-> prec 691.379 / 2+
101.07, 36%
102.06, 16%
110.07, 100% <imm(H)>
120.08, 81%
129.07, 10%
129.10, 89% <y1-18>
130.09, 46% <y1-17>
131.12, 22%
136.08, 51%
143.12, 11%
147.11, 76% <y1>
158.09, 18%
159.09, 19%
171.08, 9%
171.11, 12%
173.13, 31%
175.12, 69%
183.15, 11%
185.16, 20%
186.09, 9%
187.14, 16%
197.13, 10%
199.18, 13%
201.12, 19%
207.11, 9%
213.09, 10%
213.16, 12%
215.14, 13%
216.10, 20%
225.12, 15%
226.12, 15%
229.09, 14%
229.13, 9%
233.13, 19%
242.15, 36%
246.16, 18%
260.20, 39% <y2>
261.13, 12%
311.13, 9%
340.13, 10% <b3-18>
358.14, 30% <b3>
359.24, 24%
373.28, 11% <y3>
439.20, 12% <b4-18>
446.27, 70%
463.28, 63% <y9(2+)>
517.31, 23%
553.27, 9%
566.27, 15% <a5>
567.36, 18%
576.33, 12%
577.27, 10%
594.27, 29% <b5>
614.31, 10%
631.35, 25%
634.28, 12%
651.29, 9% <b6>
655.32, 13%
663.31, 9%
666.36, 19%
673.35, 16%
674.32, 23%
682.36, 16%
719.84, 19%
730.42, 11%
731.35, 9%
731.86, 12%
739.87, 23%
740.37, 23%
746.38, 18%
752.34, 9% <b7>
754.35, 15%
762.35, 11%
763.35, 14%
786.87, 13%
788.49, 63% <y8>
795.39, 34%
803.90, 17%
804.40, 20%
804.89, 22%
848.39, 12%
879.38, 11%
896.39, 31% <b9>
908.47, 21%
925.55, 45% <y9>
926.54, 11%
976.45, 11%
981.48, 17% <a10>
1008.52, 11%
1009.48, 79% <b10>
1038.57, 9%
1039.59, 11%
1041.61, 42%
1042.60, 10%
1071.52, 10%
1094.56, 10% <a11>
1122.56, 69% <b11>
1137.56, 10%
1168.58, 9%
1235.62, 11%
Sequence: C[Pyro-carbamidomethyl]ITVHGTSGLLIK (70%)
Neutral mass: 1380.743 Da

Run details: Organism: Mus musculus. Sample details: genotype: wild type; material: lung; extract: integral membrane fraction (carbonate-extracted); time: adult. Digestion of the proteins employed trypsin.